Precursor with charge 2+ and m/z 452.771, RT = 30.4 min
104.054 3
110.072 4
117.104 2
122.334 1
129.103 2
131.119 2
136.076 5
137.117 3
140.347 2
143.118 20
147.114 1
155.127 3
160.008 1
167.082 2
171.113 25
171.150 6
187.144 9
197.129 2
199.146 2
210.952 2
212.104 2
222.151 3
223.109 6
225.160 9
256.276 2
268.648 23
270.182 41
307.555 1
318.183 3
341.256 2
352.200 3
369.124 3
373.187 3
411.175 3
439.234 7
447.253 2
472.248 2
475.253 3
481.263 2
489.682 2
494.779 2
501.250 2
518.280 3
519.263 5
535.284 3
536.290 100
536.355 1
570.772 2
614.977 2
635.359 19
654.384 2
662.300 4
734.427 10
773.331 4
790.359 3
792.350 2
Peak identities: y4 (352.20), y5 +S (439.23), y6 +P (536.29), y6++ (268.65), y7 +V (635.36), y7++ (318.18), y8 +V (734.43), b2 +GL (171.11), b3 +V (270.18), y6-H2O (518.28), y6-NH3 (519.26), a2 (143.12), internal-VV-CO (171.15), internal-VP (197.13), internal-VV (199.15)
Best candidate: GLVVPSGGGR[Label:13C(6)] [0.99]
PTMs: a heavy SILAC label on R10
Molecular formula: C32[13C]6H67N13O12
Theoretical neutral mass: 903.5233 Da
Explained intensity: 70%
Bonds covered: 5 of 9
Source protein: Nuclear pore complex protein Nup50 (NUP50, Q9UKX7)
Taxon: Homo sapiens

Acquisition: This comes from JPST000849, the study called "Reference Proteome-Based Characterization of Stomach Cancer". The sample analysed here came from Homo sapiens. Recorded for this sample: strain: SNU-5; material: cells; health: stomach cancer; fraction: fraction 7. The protein sample was treated with trypsin for digestion. Fragmentation: HCD; instrument: Q Exactive.